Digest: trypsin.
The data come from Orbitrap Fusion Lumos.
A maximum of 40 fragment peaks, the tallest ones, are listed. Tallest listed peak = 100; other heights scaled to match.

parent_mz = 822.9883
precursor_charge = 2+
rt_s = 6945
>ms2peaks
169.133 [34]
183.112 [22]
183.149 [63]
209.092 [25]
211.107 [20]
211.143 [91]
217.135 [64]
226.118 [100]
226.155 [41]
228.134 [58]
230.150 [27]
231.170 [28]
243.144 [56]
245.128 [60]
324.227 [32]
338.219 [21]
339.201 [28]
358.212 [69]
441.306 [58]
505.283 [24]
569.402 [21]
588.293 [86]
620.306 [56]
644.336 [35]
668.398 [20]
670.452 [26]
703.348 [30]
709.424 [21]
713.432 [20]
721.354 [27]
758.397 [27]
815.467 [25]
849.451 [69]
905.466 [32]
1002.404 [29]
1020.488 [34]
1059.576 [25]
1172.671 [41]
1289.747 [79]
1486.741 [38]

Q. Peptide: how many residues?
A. Length: 14 residues.

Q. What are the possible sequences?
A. LNKPFLFDTKPLIV
Match confidence: confident

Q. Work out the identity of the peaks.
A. {"231.170": "y2", "441.306": "y4", "569.402": "y5", "670.452": "y6", "1289.747": "y11", "709.424": "y12(2+)", "228.134": "b2", "713.432": "b6", "211.107": "b2-17", "338.219": "b3-18", "339.201": "b3-17", "324.227": "internal PLI", "358.212": "internal PFL", "505.283": "internal PFLF", "620.306": "internal PFLFD", "721.354": "internal PFLFDT"}

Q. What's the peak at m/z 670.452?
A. m/z 670.452 is identified as y6, representing the last 6 residues (TKPLIV), charge 1+.

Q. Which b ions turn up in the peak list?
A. b2 and b6.

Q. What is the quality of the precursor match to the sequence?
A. Compared with the calculated m/z (822.9898), the error amounts to -1.8 ppm.

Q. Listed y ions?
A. y2, y4, y5, y6, y11 and y12.